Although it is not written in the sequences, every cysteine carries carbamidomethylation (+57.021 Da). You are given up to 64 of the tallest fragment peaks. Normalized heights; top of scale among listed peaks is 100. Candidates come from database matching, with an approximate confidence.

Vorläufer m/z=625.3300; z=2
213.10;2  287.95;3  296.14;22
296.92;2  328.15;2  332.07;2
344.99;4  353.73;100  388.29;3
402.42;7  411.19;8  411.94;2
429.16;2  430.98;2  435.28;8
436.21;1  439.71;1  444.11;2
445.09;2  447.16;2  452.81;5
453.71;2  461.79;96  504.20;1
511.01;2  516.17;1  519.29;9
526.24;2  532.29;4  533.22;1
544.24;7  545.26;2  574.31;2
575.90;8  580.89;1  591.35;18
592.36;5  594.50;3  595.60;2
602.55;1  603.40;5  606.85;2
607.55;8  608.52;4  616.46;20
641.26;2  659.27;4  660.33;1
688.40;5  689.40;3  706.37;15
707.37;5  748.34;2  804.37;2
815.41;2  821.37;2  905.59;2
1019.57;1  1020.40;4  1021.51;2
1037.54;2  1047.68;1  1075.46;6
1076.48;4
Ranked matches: {"VLDTN(+0.98)DRFLR": 0.99}
PTMs: deamidation on N5 | Error: -0.6 ppm | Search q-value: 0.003
Assigned peaks: 435.28 is y3, 591.35 is y4, 706.37 is y5, 353.73 is y5++, 461.79 is y7++, 519.29 is y8++, 575.90 is y9++, 328.15 is b3, 429.16 is b4, 544.24 is b5, 659.27 is b6, 815.41 is b7, 1075.46 is b9, 688.40 is y5-H2O, 1020.40 is y8-NH3, 526.24 is b5-H2O, 616.46 is p-H2O++, 436.21 is y3 isotope, 545.26 is b5 isotope, 592.36 is y4 isotope, 660.33 is b6 isotope, 707.37 is y5 isotope, 1021.51 is y8-NH3 isotope, 1076.48 is b9 isotope

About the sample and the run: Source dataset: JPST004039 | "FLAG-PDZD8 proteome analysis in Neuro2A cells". The sample originates from Mus musculus. Conditions of this sample: strain: Neuro2A; material: cells; extract: anti-FLAG immunoprecipitate. Proteolytic enzyme: trypsin. Run on LTQ Orbitrap. Fragment m/z values are accurate only to about 0.5.